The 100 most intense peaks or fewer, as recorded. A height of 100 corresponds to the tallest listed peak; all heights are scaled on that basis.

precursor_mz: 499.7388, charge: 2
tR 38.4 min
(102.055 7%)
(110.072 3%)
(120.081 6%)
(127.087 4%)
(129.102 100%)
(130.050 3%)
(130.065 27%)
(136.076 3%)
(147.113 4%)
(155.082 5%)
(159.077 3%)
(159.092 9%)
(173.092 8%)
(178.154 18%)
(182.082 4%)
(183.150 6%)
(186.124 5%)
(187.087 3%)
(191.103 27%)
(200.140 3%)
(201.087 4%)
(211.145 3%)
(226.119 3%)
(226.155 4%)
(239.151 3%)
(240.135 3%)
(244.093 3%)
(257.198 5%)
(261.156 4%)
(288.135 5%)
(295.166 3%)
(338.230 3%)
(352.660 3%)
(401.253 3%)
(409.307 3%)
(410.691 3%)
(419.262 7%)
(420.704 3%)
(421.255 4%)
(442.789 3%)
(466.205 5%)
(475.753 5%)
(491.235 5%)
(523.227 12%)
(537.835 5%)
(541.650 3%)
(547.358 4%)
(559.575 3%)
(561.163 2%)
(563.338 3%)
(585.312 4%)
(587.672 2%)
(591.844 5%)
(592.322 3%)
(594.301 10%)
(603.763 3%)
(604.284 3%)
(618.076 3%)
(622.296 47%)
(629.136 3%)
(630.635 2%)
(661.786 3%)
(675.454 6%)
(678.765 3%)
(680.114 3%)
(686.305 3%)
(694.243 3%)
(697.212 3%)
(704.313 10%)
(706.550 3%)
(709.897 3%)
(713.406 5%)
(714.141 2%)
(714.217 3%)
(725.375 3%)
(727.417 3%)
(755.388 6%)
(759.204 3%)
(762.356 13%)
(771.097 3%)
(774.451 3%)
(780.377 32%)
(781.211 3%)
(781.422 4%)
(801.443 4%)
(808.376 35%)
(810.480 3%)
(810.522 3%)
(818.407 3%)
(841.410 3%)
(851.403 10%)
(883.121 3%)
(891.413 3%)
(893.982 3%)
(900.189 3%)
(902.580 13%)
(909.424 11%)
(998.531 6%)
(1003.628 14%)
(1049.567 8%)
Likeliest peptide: AEQHGVWTA, probability 99%
PTMs: none | Theoretical neutral mass: 997.4617 Da | Matched intensity: 31% | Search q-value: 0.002 | Source protein: Cadherin EGF LAG seven-pass G-type receptor 3 (CELSR3, Q9NYQ7) | Location: 2489-2497
Annotation: 622.296 is b6 | 808.376 is b7 | 780.377 is y7-H2O | 191.103 is y2 | 523.227 is b5 | 909.424 is b8 | 594.301 is a6 | 159.092 is Imm-W | 173.092 is a2 | 102.055 is Imm-E | 466.205 is b4 | 201.087 is b2 | 891.413 is b8-H2O | 604.284 is b6-H2O | 110.072 is Imm-H

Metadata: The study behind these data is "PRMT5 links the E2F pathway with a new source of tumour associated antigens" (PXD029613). Species: Homo sapiens. Sample conditions: strain: HCT116; material: colon cancer cells. The peptides were not produced by a protease digestion step. Source instrument: Orbitrap Fusion Lumos.